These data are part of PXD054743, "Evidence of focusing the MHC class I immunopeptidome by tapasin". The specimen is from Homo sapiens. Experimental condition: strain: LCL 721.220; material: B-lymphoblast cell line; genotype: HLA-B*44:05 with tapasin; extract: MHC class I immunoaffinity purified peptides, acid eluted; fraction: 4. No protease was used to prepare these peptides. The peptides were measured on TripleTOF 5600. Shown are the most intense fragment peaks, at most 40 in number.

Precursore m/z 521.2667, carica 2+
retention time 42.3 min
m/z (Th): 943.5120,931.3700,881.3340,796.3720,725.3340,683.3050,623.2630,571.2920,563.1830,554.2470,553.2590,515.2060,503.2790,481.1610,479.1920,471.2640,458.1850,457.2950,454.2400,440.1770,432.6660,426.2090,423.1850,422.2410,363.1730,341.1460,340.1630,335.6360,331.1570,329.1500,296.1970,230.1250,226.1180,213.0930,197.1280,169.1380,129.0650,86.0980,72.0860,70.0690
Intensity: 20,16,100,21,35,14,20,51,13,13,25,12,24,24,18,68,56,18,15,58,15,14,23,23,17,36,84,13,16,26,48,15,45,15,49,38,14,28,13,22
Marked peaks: 86.0980 (imm. L/I); 226.1180 (int PGA); 329.1500 (b3); 440.1770 (b4-H2O); 458.1850 (b4); 471.2640 (y5); 553.2590 (b5-H2O); 554.2470 (b5-NH3); 725.3340 (b7); 796.3720 (b8)
Best candidate: QEAEIPGANL
Confidence: almost certain, 99%
Other possibilities: none close
PTMs: none; Chemical formula: C44H72N12O17; Calculated mass: 1040.5138 Da; Precursor error: +4.8 ppm; Matched intensity: 32%; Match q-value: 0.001; Species: Homo sapiens